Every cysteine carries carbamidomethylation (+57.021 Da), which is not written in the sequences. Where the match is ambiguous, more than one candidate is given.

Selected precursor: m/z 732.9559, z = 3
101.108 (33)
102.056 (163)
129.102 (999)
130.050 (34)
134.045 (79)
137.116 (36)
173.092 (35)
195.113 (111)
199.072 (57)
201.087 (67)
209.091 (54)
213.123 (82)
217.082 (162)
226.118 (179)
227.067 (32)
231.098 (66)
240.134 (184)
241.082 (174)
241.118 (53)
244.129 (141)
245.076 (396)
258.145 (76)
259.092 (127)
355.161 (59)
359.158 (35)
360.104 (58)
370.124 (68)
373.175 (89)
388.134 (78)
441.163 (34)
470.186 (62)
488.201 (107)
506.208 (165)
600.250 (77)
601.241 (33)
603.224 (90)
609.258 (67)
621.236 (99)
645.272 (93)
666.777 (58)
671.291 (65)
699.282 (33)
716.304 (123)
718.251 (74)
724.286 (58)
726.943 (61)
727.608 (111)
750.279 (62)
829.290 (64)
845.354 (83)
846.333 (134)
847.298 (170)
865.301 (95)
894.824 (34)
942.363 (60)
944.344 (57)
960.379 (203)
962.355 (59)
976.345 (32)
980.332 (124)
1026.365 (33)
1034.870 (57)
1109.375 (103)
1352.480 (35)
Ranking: {"KEEEEAEDKEDDEDKDED": 0.99}
Mods: none | Elemental formula: C85H129N21O47 | Monoisotopic mass: 2195.8350 Da | Backbone bonds with an ion: 13 of 17 | From protein: Calreticulin (CALR, P27797) | Taxon: Homo sapiens
Marked peaks: 134.05 y1+ | 506.21 y4+ | 621.24 y5+ | 750.28 y6+ | 865.30 y7+ | 980.33 y8+ | 1109.38 y9+ | 1352.48 y11+ | 1034.87 y17++ | 258.15 b2+ | 645.27 b5+ | 716.30 b6+ | 845.35 b7+ | 960.38 b8+ | 609.26 b10++ | 666.78 b11++ | 724.29 b12++ | 846.33 b14++ | 245.08 y2-H2O+ | 360.10 y3-H2O+ | 488.20 y4-H2O+ | 603.22 y5-H2O+ | 847.30 y7-H2O+ | 1026.37 y17-NH3++ | 240.13 b2-H2O+ | 241.12 b2-NH3+ | 699.28 b6-NH3+ | 942.36 b8-H2O+ | 600.25 b10-H2O++ | 101.11 a1+ | 726.94 precursor-H2O+++ | 173.09 internal EA-CO | 201.09 internal EA | 231.10 internal EE-CO | 241.08 internal EE-H2O | 244.13 internal DK | 259.09 internal EE | 359.16 internal DKD | 370.12 internal EEE-H2O | 388.13 internal EEE | 102.06 E immonium

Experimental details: Species: Homo sapiens. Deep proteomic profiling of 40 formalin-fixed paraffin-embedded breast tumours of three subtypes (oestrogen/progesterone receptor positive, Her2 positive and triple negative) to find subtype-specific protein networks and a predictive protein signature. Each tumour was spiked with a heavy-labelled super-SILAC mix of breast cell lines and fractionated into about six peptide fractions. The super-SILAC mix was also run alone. The sample: material: breast tumour tissue (FFPE) spiked with super-SILAC mix. Frag. method: HCD.